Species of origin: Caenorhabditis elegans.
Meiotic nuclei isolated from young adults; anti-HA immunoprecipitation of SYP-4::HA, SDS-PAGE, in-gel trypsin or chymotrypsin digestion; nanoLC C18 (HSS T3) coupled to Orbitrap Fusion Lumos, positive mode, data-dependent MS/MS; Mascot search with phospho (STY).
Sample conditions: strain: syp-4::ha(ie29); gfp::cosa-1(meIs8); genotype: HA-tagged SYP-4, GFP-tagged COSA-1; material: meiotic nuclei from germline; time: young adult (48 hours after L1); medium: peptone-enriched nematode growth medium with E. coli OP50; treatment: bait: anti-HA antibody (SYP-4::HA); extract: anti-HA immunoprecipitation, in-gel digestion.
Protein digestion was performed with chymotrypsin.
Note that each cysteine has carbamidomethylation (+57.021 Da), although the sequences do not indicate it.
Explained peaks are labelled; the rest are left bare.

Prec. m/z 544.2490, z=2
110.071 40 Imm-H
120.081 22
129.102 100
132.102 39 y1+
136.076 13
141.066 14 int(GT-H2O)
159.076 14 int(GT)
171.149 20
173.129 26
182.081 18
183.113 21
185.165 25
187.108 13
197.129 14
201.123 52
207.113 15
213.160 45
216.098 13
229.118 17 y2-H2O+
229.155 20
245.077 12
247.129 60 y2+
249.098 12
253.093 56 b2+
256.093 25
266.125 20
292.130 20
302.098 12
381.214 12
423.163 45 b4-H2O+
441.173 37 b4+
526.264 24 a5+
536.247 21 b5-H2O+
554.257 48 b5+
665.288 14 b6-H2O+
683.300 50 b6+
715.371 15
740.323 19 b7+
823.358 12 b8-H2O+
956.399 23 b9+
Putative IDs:
- HDSTIEGTDL, 99%
Bond coverage: 7 of 9; Residues the ladder does not order: H1-D2, S3-T4